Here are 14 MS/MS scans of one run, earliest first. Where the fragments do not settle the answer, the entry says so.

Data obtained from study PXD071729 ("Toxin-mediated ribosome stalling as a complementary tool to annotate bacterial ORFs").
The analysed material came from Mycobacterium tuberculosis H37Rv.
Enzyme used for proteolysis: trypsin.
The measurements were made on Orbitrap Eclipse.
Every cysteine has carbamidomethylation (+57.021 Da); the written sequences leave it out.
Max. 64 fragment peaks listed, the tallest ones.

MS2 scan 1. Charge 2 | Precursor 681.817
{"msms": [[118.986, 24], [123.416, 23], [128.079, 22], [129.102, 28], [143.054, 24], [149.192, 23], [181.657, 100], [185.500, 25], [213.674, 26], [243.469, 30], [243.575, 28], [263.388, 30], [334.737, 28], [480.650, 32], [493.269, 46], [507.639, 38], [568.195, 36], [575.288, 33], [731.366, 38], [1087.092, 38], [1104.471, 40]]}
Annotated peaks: 575.288 y5; 731.366 y7; 1104.471 y10
Leading candidate: KEDEEGVAEAER isolated at M+1 (confidence 0.80) or another sequence or form (confidence 0.20)

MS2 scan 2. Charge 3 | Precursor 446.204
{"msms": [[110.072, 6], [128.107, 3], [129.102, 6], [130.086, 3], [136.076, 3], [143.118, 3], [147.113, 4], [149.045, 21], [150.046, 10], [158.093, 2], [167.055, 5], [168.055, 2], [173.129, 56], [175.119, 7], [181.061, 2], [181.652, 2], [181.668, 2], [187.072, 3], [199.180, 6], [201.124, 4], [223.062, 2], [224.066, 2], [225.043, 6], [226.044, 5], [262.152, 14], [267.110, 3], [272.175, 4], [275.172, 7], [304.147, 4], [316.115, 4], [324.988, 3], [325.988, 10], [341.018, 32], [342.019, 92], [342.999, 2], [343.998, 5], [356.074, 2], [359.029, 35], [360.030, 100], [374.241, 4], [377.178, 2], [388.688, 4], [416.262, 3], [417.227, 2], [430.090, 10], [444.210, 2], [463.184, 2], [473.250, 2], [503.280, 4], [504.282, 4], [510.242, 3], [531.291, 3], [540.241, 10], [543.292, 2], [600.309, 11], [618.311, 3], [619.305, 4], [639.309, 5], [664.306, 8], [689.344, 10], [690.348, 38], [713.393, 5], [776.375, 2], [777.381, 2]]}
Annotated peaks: 175.119 y1; 262.152 y2; 377.178 y3; 540.241 y4; 639.309 y5; 776.375 y6; 388.688 y6^2; 158.093 y1-NH3; 444.210 y7-H2O^2; 110.072 imm. H; 136.076 imm. Y
Leading candidate: NM[Oxidation]GIEHVYDSR (confidence 0.90)
Probably co-isolated: SIADEVGAK [z=2] - 147.113 y1; 201.124 b2; 275.172 y3; 374.241 y4; 503.280 y5; 618.311 y6; 689.344 y7

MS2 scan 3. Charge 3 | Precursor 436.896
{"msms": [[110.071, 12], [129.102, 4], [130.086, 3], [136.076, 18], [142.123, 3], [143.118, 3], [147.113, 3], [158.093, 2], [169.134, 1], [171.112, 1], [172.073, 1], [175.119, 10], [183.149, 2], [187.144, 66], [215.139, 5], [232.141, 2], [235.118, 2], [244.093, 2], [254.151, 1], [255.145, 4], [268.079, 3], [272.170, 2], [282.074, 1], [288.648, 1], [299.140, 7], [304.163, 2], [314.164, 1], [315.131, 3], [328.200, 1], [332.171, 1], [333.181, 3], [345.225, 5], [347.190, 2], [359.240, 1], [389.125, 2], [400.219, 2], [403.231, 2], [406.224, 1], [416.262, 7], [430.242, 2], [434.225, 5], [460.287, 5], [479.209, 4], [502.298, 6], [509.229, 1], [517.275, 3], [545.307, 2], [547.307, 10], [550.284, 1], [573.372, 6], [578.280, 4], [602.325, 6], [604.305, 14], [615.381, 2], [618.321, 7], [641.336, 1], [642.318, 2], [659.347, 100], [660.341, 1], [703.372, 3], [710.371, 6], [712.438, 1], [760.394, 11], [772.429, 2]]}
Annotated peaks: 175.119 y1; 272.170 y2; 430.242 y4; 517.275 y5; 618.321 y6; 235.118 b2; 332.171 b3; 479.209 b4; 578.280 b5; 158.093 y1-NH3; 255.145 y2-NH3; 314.164 b3-H2O; 550.284 a5; 110.071 imm. H
Leading candidate: HPPM[Oxidation]VLTSSAPR (confidence 0.90)
Probably co-isolated: KSHGSVPIVVER [z=3] - 304.163 y2; 403.231 y3; 502.298 y4; 615.381 y5; 712.438 y6

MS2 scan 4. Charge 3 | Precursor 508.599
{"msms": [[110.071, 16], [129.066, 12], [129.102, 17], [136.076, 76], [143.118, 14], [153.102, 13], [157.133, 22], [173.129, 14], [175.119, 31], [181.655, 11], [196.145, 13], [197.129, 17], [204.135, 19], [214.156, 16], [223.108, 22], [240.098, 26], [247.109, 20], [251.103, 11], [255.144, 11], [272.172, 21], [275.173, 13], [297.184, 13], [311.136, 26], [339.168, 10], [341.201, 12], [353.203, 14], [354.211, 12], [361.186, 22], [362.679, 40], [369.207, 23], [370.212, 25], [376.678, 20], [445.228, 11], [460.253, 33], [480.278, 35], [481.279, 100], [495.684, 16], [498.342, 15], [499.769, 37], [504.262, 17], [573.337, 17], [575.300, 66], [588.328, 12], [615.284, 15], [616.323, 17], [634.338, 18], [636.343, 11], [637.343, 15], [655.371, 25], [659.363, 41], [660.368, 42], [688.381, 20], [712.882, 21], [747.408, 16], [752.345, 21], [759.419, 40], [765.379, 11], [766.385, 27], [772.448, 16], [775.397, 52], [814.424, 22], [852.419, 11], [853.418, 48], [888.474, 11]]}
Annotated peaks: 175.119 y1; 588.328 y4; 659.363 y5; 772.448 y6; 615.284 b6; 752.345 b7; 376.678 b7^2; 575.300 y9-NH3^2; 110.071 imm. H
Leading candidate: SGGREQHLAQVWR (confidence 0.90)

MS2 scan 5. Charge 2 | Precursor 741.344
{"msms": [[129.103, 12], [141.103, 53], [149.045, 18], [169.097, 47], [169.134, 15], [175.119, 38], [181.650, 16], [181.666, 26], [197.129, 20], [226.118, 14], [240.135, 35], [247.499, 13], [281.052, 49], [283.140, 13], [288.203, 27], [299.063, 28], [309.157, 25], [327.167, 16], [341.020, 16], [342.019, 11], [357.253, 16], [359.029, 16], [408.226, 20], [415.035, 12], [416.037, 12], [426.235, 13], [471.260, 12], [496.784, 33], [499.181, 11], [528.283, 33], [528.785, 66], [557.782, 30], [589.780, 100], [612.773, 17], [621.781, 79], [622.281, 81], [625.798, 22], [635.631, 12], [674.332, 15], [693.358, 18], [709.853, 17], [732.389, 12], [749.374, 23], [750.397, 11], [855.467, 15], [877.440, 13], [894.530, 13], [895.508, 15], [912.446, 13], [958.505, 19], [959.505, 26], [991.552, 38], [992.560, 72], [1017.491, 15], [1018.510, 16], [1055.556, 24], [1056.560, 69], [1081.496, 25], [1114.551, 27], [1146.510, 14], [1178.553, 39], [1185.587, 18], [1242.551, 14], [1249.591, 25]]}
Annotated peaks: 175.119 y1; 288.203 y2; 693.358 y5; 1242.551 y10; 621.781 y10^2; 169.097 b2; 240.135 b3; 528.283 y4-H2O; 877.440 y7-CH4SO; 1081.496 y9-CH4SO; 1178.553 y10-CH4SO; 589.780 y10-CH4SO^2; 612.773 y10-H2O^2; 1249.591 y11-CH4SO; 141.103 a2; 226.118 internal APG; 622.281 y10^2 M+1
Leading candidate: APAPGM[Oxidation]TM[Oxidation]FEEIR (confidence 0.90)

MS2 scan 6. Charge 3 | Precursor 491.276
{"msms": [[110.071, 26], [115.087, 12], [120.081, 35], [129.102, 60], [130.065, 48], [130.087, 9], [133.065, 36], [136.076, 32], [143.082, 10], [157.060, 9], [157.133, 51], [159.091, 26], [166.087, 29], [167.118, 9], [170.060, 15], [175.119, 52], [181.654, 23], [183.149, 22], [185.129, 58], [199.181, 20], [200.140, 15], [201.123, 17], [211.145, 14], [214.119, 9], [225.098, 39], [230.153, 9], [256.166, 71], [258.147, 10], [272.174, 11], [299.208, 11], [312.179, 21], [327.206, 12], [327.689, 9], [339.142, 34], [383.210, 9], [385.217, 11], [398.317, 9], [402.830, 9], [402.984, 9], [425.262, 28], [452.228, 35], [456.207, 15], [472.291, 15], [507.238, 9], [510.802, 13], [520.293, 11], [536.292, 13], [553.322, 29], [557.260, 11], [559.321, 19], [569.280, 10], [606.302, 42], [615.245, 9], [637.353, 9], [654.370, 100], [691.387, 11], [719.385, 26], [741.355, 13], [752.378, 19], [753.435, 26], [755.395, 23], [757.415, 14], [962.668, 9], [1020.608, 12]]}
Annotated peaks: 175.119 y1; 312.179 y2; 425.262 y3; 553.322 y4; 654.370 y5; 327.689 y5^2; 753.435 y6; 1020.608 y9; 510.802 y9^2; 225.098 b2; 339.142 b3; 452.228 b4; 606.302 b6; 719.385 b7; 536.292 y4-NH3; 691.387 a7; 110.071 imm. H
Leading candidate: SHNLPGLVTQLHR (confidence 0.99)

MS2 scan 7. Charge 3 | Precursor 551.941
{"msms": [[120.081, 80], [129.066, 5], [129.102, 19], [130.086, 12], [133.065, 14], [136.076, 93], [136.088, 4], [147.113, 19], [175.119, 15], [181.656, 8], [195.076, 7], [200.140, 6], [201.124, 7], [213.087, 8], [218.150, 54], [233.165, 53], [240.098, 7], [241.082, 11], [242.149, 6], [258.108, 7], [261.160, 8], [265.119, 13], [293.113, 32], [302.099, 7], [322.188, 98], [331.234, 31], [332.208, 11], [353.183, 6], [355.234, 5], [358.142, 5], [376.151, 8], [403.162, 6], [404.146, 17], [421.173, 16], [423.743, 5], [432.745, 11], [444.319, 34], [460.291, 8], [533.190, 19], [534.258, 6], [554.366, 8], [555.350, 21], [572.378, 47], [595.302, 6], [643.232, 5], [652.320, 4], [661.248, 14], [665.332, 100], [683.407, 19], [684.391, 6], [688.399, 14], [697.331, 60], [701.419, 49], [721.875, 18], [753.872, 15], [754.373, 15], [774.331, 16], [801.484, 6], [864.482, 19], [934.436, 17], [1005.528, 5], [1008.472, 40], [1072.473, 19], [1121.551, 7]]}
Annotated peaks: 175.119 y1; 322.188 y2; 665.332 y5; 934.436 y8; 595.302 y10^2; 697.331 y12^2; 753.872 y13^2; 261.160 b2; 721.875 y13-CH4SO^2; 233.165 a2; 302.099 internal GDE; 120.081 imm. F; 754.373 y13^2 M+1
Leading candidate: FLGM[Oxidation]VRPGDEVDFR (confidence 0.99)

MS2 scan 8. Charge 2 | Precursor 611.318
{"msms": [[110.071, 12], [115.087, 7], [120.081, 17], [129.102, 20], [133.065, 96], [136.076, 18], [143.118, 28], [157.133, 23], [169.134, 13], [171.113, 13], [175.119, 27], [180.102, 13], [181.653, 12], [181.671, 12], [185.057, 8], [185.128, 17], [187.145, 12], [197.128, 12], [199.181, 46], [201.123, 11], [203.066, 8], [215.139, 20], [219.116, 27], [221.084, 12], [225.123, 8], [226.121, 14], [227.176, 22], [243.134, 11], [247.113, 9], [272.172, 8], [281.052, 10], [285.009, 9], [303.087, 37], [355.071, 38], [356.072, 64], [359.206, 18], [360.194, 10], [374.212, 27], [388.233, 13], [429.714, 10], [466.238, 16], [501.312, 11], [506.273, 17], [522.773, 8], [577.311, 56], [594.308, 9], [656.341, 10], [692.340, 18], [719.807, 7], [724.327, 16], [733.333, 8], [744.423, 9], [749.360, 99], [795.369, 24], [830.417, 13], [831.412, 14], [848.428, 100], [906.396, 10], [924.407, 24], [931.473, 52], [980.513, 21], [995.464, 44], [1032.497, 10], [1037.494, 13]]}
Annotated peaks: 175.119 y1; 272.172 y2; 359.206 y3; 506.273 y4; 577.311 y5; 692.340 y6; 749.360 y7; 848.428 y8; 995.464 y9; 227.176 b2; 374.212 b3; 830.417 y8-H2O; 199.181 a2; 360.194 internal LM[Oxidation]V; 120.081 imm. F
Leading candidate: LLM[Oxidation]VGDAFSPR (confidence 0.99)
Probably co-isolated: ALLEAFDESAR [z=2] - 185.128 b2; 724.327 y6; 795.369 y7; 924.407 y8; 1037.494 y9

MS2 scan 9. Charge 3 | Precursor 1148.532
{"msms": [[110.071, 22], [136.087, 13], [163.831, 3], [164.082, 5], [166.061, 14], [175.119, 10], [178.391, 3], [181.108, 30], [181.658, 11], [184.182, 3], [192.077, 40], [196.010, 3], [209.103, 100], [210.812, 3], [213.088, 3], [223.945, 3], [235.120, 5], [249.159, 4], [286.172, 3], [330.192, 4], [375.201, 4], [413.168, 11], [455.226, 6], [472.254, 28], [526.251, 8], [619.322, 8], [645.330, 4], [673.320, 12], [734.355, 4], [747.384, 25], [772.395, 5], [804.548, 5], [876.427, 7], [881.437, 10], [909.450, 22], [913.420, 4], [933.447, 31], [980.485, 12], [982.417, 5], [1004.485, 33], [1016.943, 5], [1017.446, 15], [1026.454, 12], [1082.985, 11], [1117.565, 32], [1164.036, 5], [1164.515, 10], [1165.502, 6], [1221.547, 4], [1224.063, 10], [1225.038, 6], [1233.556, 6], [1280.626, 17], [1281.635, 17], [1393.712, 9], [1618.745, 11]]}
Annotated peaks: 175.119 y1; 375.201 y3; 472.254 y4; 619.322 y5; 747.384 y7; 876.427 y8; 933.447 y9; 1004.485 y10; 1117.565 y11; 1280.626 y12; 1393.712 y13; 209.103 b2; 734.355 b7; 980.485 b9; 1164.036 b21^2; 455.226 y4-NH3; 673.320 y6-NH3; 1224.063 y23-NH3^2; 1016.943 b19-H2O^2; 181.108 a2; 213.088 internal PD; 235.120 internal HP; 413.168 internal PDAE; 526.251 internal PDAEL; 110.071 imm. H; 1281.635 y12 M+1
Leading candidate: AHPDAELFVHPECGCATSALYLAGEGAFPAER (confidence 0.90)

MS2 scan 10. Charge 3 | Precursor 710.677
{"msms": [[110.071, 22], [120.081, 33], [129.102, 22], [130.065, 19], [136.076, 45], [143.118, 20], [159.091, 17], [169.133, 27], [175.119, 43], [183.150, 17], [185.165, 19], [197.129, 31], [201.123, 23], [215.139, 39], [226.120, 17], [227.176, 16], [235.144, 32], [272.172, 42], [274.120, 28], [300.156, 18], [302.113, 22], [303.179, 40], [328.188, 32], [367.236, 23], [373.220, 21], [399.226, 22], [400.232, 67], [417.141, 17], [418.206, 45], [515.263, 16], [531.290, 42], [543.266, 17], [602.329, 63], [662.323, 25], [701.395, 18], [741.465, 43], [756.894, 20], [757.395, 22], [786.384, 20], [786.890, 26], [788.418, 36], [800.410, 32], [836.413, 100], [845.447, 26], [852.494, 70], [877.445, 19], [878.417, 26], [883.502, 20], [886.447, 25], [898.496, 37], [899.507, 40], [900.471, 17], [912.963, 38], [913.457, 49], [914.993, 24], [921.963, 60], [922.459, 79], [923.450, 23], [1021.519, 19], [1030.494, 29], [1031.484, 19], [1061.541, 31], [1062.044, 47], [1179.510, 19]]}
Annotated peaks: 175.119 y1; 303.179 y2; 400.232 y3; 515.263 y4; 662.323 y5; 878.417 y7; 1179.510 y10; 328.188 b3; 185.165 a2; 120.081 imm. F; 159.091 imm. W
Leading candidate: LVDWQIPVEGDSEFDPQR (confidence 0.90)

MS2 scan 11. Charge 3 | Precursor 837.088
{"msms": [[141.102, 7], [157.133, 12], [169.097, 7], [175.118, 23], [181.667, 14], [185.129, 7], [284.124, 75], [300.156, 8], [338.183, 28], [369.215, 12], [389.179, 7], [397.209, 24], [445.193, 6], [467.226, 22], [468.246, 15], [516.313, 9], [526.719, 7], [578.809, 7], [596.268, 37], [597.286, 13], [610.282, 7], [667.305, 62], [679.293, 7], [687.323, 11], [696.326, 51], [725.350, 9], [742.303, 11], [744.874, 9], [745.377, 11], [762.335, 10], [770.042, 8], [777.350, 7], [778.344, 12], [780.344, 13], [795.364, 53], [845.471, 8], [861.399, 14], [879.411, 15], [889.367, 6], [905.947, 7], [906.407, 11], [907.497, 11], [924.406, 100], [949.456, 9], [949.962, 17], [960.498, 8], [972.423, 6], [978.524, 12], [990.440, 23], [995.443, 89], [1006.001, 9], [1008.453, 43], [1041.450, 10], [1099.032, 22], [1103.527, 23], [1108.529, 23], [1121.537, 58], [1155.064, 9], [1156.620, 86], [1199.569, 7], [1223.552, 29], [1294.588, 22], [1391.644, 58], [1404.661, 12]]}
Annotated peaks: 175.118 y1; 516.313 y4; 845.471 y7; 960.498 y8; 1156.620 y10; 578.809 y10^2; 905.947 y16^2; 949.456 y17^2; 1006.001 y18^2; 1099.032 y20^2; 185.129 b2; 157.133 a2; 949.962 y17^2 M+1
Leading candidate: LAQGELSTSDDHVPVDITDLLDR (confidence 0.90)
Probably co-isolated: LGETYDTVEIPADLAEQAEEYR [z=3] - 300.156 b3; 338.183 y2; 467.226 y3; 596.268 y4; 667.305 y5; 679.293 b6; 780.344 b7; 795.364 y6; 879.411 b8; 924.406 y7; 995.443 y8; 1008.453 b9; 1108.529 y9; 1121.537 b10; 1223.552 y10; 1294.588 y11; 1391.644 y12

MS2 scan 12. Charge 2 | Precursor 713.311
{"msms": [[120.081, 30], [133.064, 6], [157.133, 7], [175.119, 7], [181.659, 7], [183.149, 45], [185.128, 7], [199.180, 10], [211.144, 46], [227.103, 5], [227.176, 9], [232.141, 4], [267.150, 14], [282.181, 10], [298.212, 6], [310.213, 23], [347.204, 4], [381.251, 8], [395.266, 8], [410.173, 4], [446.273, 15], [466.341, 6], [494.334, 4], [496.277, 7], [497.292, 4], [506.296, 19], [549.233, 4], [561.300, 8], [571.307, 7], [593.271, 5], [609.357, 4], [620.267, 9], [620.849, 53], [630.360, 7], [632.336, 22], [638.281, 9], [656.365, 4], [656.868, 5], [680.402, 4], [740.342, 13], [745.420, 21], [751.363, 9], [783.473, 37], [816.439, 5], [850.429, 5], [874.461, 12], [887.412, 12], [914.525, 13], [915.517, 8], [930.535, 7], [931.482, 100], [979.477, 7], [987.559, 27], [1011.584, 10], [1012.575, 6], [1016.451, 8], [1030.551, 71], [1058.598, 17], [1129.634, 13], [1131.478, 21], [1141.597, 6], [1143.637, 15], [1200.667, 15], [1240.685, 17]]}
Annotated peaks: 175.119 y1; 347.204 y3; 593.271 y5; 740.342 y6; 887.412 y7; 1016.451 y8; 1131.478 y9; 410.173 b3; 267.150 a2; 120.081 imm. F
Leading candidate: FFDEFFMDATR (confidence 0.90)
Probably co-isolated: IAPLVGELADTLGR [z=2] - 185.128 b2; 232.141 y2; 282.181 b3; 395.266 b4; 446.273 y4; 494.334 b5; 561.300 y5; 632.336 y6; 680.402 b7; 745.420 y7; 874.461 y8; 931.482 y9; 1030.551 y10; 1143.637 y11; 1240.685 y12

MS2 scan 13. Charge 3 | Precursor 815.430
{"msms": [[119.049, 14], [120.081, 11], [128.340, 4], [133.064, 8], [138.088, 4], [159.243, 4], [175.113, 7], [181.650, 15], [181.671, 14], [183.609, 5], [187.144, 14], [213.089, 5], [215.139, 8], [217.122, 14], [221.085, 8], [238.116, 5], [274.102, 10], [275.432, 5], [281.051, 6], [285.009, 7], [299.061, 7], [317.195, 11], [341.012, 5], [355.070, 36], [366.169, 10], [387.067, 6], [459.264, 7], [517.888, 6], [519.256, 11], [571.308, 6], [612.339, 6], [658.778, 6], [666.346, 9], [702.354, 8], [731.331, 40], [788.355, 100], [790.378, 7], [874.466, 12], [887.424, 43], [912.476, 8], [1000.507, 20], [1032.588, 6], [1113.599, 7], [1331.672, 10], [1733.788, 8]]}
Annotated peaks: 317.195 y3; 519.256 y5; 731.331 y7; 366.169 y7^2; 788.355 y8; 887.424 y9; 1000.507 y10; 1113.599 y11; 215.139 b2; 874.466 b9; 1331.672 b14; 612.339 b7-H2O; 187.144 a2; 213.089 internal PD; 274.102 internal TGD; 459.264 internal LMLT
Leading candidate: TLAATTALMLTGDALLVGPDSDAAR (confidence 0.90)

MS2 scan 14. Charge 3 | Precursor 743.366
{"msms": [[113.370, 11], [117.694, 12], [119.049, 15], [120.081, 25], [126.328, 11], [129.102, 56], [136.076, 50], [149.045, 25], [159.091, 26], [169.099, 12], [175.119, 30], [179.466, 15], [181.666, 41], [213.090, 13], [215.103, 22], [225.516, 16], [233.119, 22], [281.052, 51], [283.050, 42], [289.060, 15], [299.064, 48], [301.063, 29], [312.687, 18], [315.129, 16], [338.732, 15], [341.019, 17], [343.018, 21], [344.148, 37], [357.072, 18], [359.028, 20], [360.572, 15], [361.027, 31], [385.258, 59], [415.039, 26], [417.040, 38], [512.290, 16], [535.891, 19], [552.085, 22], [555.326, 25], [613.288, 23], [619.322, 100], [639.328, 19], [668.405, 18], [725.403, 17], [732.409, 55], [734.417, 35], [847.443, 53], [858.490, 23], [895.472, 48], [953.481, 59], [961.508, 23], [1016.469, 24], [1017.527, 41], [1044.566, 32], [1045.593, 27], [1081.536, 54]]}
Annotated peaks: 175.119 y1; 385.258 y3; 619.322 y5; 732.409 y6; 895.472 y7; 1081.536 y9; 215.103 b2; 344.148 b3; 555.326 y5-CH4SO; 120.081 imm. F; 136.076 imm. Y
Leading candidate: VDEIAEFTELGEYLSM[Oxidation]PLR (confidence 0.90)